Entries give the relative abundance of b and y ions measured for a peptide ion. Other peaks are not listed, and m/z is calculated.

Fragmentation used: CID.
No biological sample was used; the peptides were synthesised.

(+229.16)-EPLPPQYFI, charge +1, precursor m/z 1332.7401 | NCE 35
456.266 2 b(2)
569.350 20 b(3)
570.292 1 y(4)
666.402 3 b(4)
667.345 3 y(5)
763.455 1 b(5)
764.398 100 y(6)
891.514 11 b(6)
974.535 23 y(8)
1054.577 20 b(7)
1201.646 28 b(8)

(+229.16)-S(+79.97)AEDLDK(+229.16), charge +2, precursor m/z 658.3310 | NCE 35
360.210 11 y(4)++
376.276 100 y(1)
397.169 14 b(1)
424.732 2 y(5)++
460.250 4 y(6)++
468.206 5 b(2)
491.303 19 y(2)
597.248 19 b(3)
604.387 75 y(3)
712.275 37 b(4)
719.414 21 y(4)
825.359 20 b(5)
848.456 10 y(5)
919.493 30 y(6)
940.386 34 b(6)

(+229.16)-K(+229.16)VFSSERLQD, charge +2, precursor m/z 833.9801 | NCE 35
504.318 3 b(5)++
531.289 15 y(4)
540.770 3 y(9)++
568.839 6 b(6)++
587.428 20 b(1)
646.890 21 b(7)++
660.331 2 y(5)
686.497 12 b(2)
703.432 16 b(8)++
747.363 9 y(6)
767.461 100 b(9)++
920.597 4 b(4)
981.464 11 y(8)
1007.629 2 b(5)
1080.532 16 y(9)
1136.672 15 b(6)

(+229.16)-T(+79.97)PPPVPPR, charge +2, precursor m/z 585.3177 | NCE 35
175.119 3 y(1)
331.703 2 y(6)++
369.224 7 y(3)
380.229 1 y(7)++
411.184 50 b(1)
508.237 2 b(2)
565.346 5 y(5)
662.398 2 y(6)
702.343 1 b(4)
759.451 100 y(7)
801.411 6 b(5)
898.464 2 b(6)
995.516 1 b(7)

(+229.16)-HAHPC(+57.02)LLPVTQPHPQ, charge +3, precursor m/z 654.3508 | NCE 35
244.129 7 y(2)
288.166 2 b(3)++
336.693 1 b(4)++
367.229 2 b(1)
403.711 2 y(7)++
416.708 16 b(5)++
438.266 5 b(2)
452.238 9 y(8)++
473.250 39 b(6)++
478.241 8 y(4)
508.780 5 y(9)++
529.792 70 b(7)++
565.322 4 y(10)++
575.325 60 b(3)
578.318 3 b(8)++
606.299 17 y(5)
627.853 10 b(9)++
645.337 4 y(11)++
678.376 1 b(10)++
693.864 41 y(12)++
707.347 9 y(6)
742.406 10 b(11)++
762.393 4 y(13)++
790.932 1 b(12)++
806.416 3 y(7)
859.462 19 b(13)++
903.468 100 y(8)
945.493 2 b(6)
1016.552 10 y(9)
1058.577 8 b(7)
1129.636 5 y(10)

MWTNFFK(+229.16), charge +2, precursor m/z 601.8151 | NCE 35
318.127 22 b(2)
376.276 54 y(1)
392.731 1 y(4)++
419.175 8 b(3)
443.255 5 y(5)++
523.344 100 y(2)
533.218 6 b(4)
536.295 10 y(6)++
670.413 23 y(3)
680.286 33 b(5)
784.456 23 y(4)
827.354 12 b(6)
885.503 47 y(5)
1071.583 1 y(6)